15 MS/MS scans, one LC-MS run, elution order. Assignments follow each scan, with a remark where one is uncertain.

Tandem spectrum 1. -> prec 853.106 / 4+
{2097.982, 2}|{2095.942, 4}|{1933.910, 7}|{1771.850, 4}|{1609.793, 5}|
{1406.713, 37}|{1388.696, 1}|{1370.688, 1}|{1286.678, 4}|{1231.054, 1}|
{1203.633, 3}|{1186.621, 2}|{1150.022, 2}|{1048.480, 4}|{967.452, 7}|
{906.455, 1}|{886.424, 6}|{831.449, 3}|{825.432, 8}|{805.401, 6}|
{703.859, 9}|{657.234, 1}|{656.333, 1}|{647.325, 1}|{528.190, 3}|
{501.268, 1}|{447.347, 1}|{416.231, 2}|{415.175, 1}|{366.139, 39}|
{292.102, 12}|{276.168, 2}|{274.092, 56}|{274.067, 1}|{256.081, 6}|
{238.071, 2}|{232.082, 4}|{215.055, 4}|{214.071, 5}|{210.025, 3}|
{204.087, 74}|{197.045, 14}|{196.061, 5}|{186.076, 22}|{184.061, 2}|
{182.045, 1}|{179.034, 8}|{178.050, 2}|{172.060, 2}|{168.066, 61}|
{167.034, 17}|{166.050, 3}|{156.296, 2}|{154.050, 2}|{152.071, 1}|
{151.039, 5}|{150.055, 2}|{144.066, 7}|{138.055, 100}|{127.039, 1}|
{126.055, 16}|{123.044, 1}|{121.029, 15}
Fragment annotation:
| m/z | ion |
|---|---|
| 138.055 | oxonium HexNAc fragment |
| 144.066 | oxonium HexNAc fragment |
| 168.066 | oxonium HexNAc-2H2O |
| 186.076 | oxonium HexNAc-H2O |
| 204.087 | oxonium HexNAc |
| 274.092 | oxonium NeuAc-H2O |
| 276.168 | y2 |
| 292.102 | oxonium NeuAc |
| 366.139 | oxonium HexHexNAc |
| 501.268 | b4 |
| 528.190 | oxonium Hex2HexNAc |
| 657.234 | oxonium HexHexNAcNeuAc |
| 703.859 | Y1^2+ |
| 805.401 | Y2^2+ |
| 886.424 | Y3^2+ |
| 967.452 | Y4^2+ |
| 1048.480 | Y5^2+ |
| 1203.633 | Y0 |
| 1406.713 | Y1 |
| 1609.793 | Y2 |
| 1771.850 | Y3 |
| 1933.910 | Y4 |
| 2095.942 | Y5 |
Peptide: KKEDALN[Glycan:HexNAc4Hex5NeuAc2]ETR at M+1
Conf.: 0.90
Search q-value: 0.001
Source protein: Clusterin (CLU, P10909)

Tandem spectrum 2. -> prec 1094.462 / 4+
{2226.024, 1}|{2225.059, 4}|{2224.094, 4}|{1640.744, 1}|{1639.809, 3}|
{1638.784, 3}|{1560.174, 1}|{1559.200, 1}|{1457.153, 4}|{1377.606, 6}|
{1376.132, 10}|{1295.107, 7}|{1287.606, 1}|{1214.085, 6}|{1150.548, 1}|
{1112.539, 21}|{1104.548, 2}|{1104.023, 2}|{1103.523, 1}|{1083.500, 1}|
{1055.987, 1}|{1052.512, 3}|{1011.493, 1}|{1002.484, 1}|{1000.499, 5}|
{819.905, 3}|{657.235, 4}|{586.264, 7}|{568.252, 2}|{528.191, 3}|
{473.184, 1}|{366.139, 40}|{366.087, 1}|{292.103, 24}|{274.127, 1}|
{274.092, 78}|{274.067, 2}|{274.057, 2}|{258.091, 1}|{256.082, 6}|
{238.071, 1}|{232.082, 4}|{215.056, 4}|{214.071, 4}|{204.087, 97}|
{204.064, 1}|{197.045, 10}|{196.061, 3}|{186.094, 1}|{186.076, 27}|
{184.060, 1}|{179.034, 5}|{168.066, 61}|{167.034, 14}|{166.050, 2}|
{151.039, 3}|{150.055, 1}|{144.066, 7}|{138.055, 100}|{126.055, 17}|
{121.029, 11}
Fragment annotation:
| m/z | ion |
|---|---|
| 138.055 | oxonium HexNAc fragment |
| 144.066 | oxonium HexNAc fragment |
| 168.066 | oxonium HexNAc-2H2O |
| 186.076 | oxonium HexNAc-H2O |
| 204.087 | oxonium HexNAc |
| 258.091 | internal PC[Carbamidomethyl] |
| 366.139 | oxonium HexHexNAc |
| 473.184 | internal PC[Carbamidomethyl]SQ |
| 528.191 | oxonium Hex2HexNAc |
| 568.252 | b5-18 |
| 586.264 | b5 |
| 1000.499 | y9 |
| 1112.539 | Y1^2+ |
| 1150.548 | b10 |
| 1214.085 | Y2^2+ |
| 1287.606 | b11 |
| 1295.107 | Y3^2+ |
| 1376.132 | Y4^2+ |
| 1457.153 | Y5^2+ |
| 2224.094 | Y1 |
Peptide: IPC[Carbamidomethyl]SQPPQIEHGTINSSR, glycosylated (about 2353 Da of glycan, composition uncertain), taking the precursor as the M+1 isotope peak
Conf.: 0.90

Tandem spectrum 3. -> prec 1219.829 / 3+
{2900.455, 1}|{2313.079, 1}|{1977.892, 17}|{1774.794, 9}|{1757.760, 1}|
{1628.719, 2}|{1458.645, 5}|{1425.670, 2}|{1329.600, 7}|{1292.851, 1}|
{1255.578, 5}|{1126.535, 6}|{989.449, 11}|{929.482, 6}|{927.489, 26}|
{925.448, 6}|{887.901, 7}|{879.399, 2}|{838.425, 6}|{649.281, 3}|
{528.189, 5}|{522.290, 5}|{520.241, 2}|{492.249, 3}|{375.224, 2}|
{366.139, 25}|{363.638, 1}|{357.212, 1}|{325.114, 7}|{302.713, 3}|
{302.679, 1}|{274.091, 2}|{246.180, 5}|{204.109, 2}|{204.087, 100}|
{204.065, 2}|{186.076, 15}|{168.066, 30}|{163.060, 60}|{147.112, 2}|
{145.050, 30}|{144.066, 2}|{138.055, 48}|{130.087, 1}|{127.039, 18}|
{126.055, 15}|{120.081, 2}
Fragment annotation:
| m/z | ion |
|---|---|
| 120.081 | imm F |
| 130.087 | y1-17 |
| 138.055 | oxonium HexNAc fragment |
| 144.066 | oxonium HexNAc fragment |
| 147.112 | y1 |
| 168.066 | oxonium HexNAc-2H2O |
| 186.076 | oxonium HexNAc-H2O |
| 204.087 | oxonium HexNAc |
| 246.180 | y2 |
| 274.091 | oxonium NeuAc-H2O |
| 357.212 | y3-18 |
| 366.139 | oxonium HexHexNAc |
| 375.224 | y3 |
| 520.241 | b5 |
| 522.290 | y4 |
| 528.189 | oxonium Hex2HexNAc |
| 649.281 | b6 |
| 838.425 | y7 |
| 887.901 | Y0^2+ |
| 925.448 | y8 |
| 989.449 | Y1^2+ |
| 1126.535 | y10 |
| 1255.578 | y11 |
| 1425.670 | y13 |
| 1628.719 | b15 |
| 1774.794 | Y0 |
| 1977.892 | Y1 |
Peptide: FSDGLESNSSTQFEVK, glycosylated (about 1882 Da of glycan, composition uncertain), taking the precursor as the M+1 isotope peak
Conf.: 0.90

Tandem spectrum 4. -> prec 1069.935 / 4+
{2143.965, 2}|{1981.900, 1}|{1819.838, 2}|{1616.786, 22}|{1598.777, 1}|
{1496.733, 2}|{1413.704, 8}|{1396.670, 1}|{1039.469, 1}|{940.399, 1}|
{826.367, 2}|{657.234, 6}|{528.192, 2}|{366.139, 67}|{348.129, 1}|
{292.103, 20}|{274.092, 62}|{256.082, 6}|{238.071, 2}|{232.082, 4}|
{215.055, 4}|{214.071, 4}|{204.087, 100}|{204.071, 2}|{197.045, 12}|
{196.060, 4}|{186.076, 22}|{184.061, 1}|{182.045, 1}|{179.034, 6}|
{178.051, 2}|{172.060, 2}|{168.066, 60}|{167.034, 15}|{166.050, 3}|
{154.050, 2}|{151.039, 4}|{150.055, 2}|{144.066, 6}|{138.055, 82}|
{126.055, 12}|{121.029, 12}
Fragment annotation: no ion series assigned
Peptide: unidentified

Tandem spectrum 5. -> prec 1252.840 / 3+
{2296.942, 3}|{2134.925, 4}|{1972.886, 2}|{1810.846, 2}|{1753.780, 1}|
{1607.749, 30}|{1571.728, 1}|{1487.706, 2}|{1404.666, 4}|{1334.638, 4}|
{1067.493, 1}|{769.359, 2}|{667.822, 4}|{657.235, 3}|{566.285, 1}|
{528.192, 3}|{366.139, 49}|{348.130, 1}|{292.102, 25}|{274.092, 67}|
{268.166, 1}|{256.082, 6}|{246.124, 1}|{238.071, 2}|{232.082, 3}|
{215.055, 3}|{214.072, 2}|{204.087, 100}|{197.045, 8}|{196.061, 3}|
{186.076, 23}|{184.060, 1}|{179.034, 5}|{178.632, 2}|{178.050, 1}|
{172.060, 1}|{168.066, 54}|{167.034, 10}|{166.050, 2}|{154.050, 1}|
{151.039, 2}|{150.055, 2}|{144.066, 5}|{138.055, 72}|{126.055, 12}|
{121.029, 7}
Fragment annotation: no ion series assigned
Peptide: none found

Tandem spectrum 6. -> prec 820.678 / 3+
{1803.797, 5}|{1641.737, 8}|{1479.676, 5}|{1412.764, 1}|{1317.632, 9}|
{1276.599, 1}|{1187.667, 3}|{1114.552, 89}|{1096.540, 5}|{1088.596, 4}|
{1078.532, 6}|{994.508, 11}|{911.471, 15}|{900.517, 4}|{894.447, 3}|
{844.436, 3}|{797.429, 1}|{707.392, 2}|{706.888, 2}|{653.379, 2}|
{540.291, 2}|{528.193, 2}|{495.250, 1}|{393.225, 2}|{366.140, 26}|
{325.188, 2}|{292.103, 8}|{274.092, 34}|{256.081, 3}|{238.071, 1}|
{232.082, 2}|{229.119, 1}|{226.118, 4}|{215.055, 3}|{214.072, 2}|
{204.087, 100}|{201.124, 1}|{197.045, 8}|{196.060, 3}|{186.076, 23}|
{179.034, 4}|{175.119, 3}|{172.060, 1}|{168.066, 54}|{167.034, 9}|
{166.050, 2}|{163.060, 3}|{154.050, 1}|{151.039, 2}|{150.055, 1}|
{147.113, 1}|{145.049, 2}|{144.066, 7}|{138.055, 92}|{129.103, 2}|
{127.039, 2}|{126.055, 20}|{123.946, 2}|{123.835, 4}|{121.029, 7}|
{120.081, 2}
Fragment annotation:
| m/z | ion |
|---|---|
| 120.081 | imm F |
| 138.055 | oxonium HexNAc fragment |
| 144.066 | oxonium HexNAc fragment |
| 168.066 | oxonium HexNAc-2H2O |
| 175.119 | y1 |
| 186.076 | oxonium HexNAc-H2O |
| 201.124 | internal SL |
| 204.087 | oxonium HexNAc |
| 274.092 | oxonium NeuAc-H2O |
| 292.103 | oxonium NeuAc |
| 366.140 | oxonium HexHexNAc |
| 393.225 | y3 |
| 528.193 | oxonium Hex2HexNAc |
| 540.291 | y4 |
| 653.379 | y5 |
| 797.429 | y7 |
| 911.471 | Y0 |
| 1114.552 | Y1 |
| 1317.632 | Y2 |
| 1479.676 | Y3 |
| 1641.737 | Y4 |
| 1803.797 | Y5 |
Peptide: N[Glycan:HexNAc3Hex4NeuAc1]GSLFAFR
Conf.: 0.90
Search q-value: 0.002
Source protein: Vitronectin (VTN, P04004)

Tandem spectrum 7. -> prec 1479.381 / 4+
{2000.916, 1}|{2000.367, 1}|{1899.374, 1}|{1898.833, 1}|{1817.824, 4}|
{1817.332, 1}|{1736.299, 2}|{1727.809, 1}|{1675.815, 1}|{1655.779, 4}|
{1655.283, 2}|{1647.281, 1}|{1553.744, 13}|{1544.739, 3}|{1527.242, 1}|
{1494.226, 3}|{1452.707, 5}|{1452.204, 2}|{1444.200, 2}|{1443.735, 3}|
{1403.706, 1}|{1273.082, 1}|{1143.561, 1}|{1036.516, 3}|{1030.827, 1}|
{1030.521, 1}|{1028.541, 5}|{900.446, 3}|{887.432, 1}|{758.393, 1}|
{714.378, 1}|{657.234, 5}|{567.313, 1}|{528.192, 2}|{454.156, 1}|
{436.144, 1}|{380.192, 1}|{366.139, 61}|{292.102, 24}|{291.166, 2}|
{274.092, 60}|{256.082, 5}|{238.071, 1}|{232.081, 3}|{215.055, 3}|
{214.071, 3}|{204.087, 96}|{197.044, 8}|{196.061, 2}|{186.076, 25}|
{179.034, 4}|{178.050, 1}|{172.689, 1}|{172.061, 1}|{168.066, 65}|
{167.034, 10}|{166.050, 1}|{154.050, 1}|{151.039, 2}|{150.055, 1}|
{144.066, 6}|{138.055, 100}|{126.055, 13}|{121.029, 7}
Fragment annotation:
| m/z | ion |
|---|---|
| 138.055 | oxonium HexNAc fragment |
| 144.066 | oxonium HexNAc fragment |
| 168.066 | oxonium HexNAc-2H2O |
| 186.076 | oxonium HexNAc-H2O |
| 204.087 | oxonium HexNAc |
| 291.166 | y3 |
| 366.139 | oxonium HexHexNAc |
| 380.192 | b3 |
| 528.192 | oxonium Hex2HexNAc |
| 567.313 | y5 |
| 714.378 | y6 |
| 758.393 | b6 |
| 887.432 | b7 |
| 900.446 | y8 |
| 1028.541 | y9 |
| 1143.561 | y10 |
| 1403.706 | y12 |
| 1452.204 | Y0^2+ |
| 1452.707 | Y0^2+ 13C |
| 1553.744 | Y1^2+ |
| 1655.283 | Y2^2+ |
| 1655.779 | Y2^2+ 13C |
| 1675.815 | y15 |
| 1736.299 | Y3^2+ |
| 1817.332 | Y4^2+ |
| 1817.824 | Y4^2+ 13C |
Peptide: ELHHLQEQNVSNAFLDKGEFYIGSK plus an N-glycan near 3010 Da; its composition is open, taking the precursor as the M+1 isotope peak
Conf.: 0.90

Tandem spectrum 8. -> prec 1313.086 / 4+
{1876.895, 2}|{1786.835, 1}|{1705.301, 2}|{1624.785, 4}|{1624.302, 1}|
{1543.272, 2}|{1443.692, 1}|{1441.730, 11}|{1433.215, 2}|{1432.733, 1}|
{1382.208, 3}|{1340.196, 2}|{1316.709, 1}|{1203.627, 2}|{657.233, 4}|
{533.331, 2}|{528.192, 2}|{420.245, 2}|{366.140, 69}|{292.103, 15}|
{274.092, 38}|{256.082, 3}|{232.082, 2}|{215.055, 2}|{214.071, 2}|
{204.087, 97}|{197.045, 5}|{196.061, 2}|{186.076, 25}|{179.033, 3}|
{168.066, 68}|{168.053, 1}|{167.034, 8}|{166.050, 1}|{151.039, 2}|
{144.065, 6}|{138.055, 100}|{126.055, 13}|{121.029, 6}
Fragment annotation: no ion series assigned
Peptide: unassigned

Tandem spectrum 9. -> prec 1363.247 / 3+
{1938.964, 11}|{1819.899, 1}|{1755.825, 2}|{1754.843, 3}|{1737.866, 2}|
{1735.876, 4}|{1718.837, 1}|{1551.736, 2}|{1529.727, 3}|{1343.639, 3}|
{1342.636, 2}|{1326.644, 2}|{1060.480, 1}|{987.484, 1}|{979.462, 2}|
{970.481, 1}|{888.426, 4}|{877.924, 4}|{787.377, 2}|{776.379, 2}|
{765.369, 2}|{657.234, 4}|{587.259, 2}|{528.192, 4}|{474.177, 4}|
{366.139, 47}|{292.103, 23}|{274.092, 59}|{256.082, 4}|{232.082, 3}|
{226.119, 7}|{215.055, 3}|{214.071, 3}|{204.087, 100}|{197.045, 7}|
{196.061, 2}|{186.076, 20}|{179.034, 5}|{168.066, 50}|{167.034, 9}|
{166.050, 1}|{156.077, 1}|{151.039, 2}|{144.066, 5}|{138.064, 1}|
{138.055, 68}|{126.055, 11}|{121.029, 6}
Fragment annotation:
| m/z | ion |
|---|---|
| 138.055 | oxonium HexNAc fragment |
| 138.064 | y1-18 |
| 144.066 | oxonium HexNAc fragment |
| 156.077 | y1 |
| 168.066 | oxonium HexNAc-2H2O |
| 186.076 | oxonium HexNAc-H2O |
| 204.087 | oxonium HexNAc |
| 226.119 | internal PQ |
| 274.092 | oxonium NeuAc-H2O |
| 292.103 | oxonium NeuAc |
| 366.139 | oxonium HexHexNAc |
| 474.177 | y4 |
| 528.192 | oxonium Hex2HexNAc |
| 587.259 | y5 |
| 657.234 | oxonium HexHexNAcNeuAc |
| 776.379 | y14^2+ |
| 787.377 | y7 |
| 888.426 | y8 |
| 987.484 | y9 |
| 1326.644 | y12 |
| 1551.736 | y14 |
| 1735.876 | Y0 |
| 1938.964 | Y1 |
Peptide: ALPQPQNVTSLLGC[Carbamidomethyl]TH plus an N-glycan near 2352 Da; its composition is open
Conf.: 0.90

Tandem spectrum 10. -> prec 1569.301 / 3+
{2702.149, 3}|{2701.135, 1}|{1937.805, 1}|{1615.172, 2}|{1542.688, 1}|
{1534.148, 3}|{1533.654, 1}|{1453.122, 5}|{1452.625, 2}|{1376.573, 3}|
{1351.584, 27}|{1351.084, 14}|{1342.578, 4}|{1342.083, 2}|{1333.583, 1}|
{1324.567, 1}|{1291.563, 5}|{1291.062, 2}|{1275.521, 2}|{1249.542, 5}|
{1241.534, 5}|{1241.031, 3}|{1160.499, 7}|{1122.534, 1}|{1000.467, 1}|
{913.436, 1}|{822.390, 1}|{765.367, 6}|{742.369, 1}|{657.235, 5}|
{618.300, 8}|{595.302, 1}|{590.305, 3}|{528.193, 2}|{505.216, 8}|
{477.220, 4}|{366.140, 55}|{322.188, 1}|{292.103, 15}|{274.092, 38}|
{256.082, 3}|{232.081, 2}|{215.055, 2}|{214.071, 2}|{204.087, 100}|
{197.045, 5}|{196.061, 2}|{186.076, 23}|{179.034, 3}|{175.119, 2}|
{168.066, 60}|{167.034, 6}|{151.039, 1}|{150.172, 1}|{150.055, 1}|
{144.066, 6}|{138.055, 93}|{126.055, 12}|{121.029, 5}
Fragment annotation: no ion series assigned
Peptide: not identified

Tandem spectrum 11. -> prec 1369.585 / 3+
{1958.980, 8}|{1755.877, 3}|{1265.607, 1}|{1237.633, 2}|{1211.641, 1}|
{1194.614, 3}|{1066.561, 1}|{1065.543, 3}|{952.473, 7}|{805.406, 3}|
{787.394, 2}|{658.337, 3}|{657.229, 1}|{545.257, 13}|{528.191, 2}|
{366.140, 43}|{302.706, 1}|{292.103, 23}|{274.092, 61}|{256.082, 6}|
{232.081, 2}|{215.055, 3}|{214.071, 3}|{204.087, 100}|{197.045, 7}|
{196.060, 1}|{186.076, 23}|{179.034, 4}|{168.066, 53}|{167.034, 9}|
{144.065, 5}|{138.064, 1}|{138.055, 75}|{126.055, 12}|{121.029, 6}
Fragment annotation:
| m/z | ion |
|---|---|
| 138.055 | oxonium HexNAc fragment |
| 144.065 | oxonium HexNAc fragment |
| 168.066 | oxonium HexNAc-2H2O |
| 186.076 | oxonium HexNAc-H2O |
| 204.087 | oxonium HexNAc |
| 274.092 | oxonium NeuAc-H2O |
| 292.103 | oxonium NeuAc |
| 366.140 | oxonium HexHexNAc |
| 528.191 | oxonium Hex2HexNAc |
| 545.257 | y5 |
| 657.229 | oxonium HexHexNAcNeuAc |
| 658.337 | y6 |
| 787.394 | b8-17 |
| 805.406 | y7 |
| 952.473 | y8 |
| 1194.614 | b11-17 |
| 1211.641 | b11 |
| 1237.633 | y11 |
| 1755.877 | Y0 |
| 1958.980 | Y1 |
Peptide: YLGNATAIFFLPDEGK, glycosylated (about 2351 Da of glycan, composition uncertain)
Conf.: 0.90

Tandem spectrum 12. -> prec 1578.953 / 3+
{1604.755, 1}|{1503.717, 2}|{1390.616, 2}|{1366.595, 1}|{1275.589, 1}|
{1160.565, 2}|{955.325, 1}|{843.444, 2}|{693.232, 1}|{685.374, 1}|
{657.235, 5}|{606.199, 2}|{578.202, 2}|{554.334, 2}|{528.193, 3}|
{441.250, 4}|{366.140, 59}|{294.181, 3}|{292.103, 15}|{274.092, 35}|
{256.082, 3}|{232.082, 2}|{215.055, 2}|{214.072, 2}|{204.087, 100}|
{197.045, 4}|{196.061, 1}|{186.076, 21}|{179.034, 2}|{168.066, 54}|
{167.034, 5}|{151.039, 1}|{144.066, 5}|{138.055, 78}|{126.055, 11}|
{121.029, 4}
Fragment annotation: no ion series assigned
Peptide: not identified

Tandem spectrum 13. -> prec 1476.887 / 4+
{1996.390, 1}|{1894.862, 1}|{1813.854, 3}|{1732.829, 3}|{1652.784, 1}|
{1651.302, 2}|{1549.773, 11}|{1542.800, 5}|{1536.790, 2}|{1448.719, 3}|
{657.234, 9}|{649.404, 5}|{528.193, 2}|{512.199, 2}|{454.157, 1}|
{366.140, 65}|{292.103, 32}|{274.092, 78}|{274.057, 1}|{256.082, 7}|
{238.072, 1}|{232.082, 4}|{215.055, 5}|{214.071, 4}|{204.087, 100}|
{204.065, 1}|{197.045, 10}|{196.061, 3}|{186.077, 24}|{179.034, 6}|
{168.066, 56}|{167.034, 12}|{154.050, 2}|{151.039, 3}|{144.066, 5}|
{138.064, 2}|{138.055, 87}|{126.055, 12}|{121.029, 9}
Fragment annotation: no ion series assigned
Peptide: not identified

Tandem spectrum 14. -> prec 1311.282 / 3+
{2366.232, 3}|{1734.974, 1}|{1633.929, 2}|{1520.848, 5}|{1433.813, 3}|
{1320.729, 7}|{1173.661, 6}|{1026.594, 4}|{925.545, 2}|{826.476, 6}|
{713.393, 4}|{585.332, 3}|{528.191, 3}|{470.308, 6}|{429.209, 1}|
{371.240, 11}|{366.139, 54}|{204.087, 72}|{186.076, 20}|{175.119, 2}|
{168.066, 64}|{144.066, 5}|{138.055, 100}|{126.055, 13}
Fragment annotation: no ion series assigned
Peptide: none found

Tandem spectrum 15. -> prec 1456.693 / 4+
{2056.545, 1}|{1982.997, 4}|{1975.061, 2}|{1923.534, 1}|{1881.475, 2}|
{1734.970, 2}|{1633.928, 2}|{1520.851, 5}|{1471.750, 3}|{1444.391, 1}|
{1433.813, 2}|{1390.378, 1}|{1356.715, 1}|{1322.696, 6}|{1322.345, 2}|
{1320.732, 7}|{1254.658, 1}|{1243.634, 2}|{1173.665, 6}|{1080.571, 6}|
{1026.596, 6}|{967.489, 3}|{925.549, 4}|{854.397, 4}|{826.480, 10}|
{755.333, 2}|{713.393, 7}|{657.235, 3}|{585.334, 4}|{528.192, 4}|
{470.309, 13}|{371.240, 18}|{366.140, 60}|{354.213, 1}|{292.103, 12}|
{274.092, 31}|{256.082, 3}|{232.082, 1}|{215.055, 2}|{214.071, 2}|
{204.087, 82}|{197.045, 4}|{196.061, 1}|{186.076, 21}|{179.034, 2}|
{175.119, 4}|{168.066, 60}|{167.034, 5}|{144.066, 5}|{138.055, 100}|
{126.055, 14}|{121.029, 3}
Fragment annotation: no ion series assigned
Peptide: no peptide assigned

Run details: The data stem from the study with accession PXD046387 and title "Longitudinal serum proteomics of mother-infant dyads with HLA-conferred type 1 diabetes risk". The biological material was derived from Homo sapiens. Serum diluted in 8 M urea, reduced (DTT), alkylated (IAA), trypsin digested, SepPak desalted; 500 ng on EASY-nLC 1200 with 40 cm C18 column, Q Exactive HF, data-dependent top-15 HCD. Experimental condition: material: serum; clinical group: HLA-conferred type 1 diabetes risk. Digestion: trypsin. The fragmentation method was HCD, and the measurements were made on Q Exactive HF.